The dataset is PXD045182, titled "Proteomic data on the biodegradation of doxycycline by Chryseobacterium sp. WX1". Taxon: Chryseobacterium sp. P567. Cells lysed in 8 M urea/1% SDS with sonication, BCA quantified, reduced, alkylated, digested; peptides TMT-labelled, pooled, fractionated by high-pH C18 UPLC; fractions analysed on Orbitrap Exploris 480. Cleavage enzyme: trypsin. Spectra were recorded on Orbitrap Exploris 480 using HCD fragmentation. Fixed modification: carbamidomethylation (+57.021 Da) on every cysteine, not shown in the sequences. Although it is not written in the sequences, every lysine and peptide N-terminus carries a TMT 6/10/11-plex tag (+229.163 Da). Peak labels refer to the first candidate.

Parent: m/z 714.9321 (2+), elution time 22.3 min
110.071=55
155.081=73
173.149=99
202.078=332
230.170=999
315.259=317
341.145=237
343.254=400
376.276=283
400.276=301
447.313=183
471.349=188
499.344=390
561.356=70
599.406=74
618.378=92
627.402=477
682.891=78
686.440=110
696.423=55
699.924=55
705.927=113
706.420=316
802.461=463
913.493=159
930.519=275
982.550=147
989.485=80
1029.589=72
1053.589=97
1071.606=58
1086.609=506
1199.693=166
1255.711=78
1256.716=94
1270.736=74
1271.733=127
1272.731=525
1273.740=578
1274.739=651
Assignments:
376.276 y1 +K
447.313 y2 +A
561.356 y3 +N
618.378 y4 +G
802.461 y6 +SP
930.519 y7 +Q
1029.589 y8 +V
1086.609 y9 +G
343.254 b1 +I
400.276 b2 +G
499.344 b3 +V
627.402 b4 +Q
982.550 b8
1053.589 b9 +A
913.493 y7-NH3
696.423 b5-H2O
315.259 a1
471.349 a3
599.406 a4
705.927 precursor-H2O 2+
706.420 precursor-NH3 2+
155.081 internal PG
230.170 whole tag
ID: IGVQSPGNAK [99%]
PTMs: only the fixed ones
Formula: C57[13C]8H111N15[15N]2O18
Calculated mass: 1427.8502 Da
Error: -0.4 ppm
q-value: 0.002